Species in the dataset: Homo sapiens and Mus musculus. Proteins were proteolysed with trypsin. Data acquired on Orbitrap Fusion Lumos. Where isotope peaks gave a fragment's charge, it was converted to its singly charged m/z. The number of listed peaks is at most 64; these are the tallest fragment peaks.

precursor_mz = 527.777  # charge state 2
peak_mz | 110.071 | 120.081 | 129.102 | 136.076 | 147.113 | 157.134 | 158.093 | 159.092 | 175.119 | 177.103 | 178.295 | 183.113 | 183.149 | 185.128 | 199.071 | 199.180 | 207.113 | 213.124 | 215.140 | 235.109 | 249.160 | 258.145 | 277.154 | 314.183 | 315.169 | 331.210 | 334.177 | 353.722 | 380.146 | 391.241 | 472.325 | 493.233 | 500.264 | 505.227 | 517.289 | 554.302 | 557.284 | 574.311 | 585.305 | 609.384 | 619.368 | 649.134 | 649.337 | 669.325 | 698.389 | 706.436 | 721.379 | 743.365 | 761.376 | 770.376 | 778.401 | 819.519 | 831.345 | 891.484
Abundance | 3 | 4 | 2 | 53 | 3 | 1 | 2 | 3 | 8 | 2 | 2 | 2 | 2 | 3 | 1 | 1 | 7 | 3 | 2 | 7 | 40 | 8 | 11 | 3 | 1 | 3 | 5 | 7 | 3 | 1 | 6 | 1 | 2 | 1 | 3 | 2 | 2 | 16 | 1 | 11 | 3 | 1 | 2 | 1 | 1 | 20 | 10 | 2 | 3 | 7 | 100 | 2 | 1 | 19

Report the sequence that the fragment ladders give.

The precursor at m/z 527.777 with charge 2+ has a neutral mass of 1053.539 Da.

y ions: C-terminus first, starting mass water plus a proton (19.018):
y1 175.119: +156.101 = R
y ion 331.210: +156.091 = a gap that may be R, or G + V (this step gives no order)
y ion 517.289: +186.079 = W
y ion 574.311: +57.022 = G
y ion 721.379: +147.068 = F
y ion 778.401: +57.022 = G
y ion 891.484: +113.083 = L/I
From the end of the y ladder to the whole peptide (MH+): 163.06 = Y

For the b series, read from the N-terminus and start from a proton (1.007):
b2 277.154: +276.147 = a gap that may be L/I + Y (this step gives no order)
b3 334.177: +57.023 = G

These steps get as far as YLGFGW{156.091}R, leaving the gaps open. Mass does not tell L from I, so L stands for either.

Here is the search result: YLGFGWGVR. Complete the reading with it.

GV accounts for the 156.091 gap (calc. 156.090).
The peptide's calculated mass is 1053.540 Da.

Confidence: 0.99
Fragment assignments:
y7 778.401
Imm-Y 136.076
a2 249.160
y8 891.484
y5 574.311
b2 277.154
y6 721.379
y1 175.119
b3 334.177
Imm-F 120.081
y4 517.289
Imm-W 159.092
y3-NH3 314.183
y3 331.210
y7-NH3 761.376
y5-NH3 557.284
y1-NH3 158.093
y4-NH3 500.264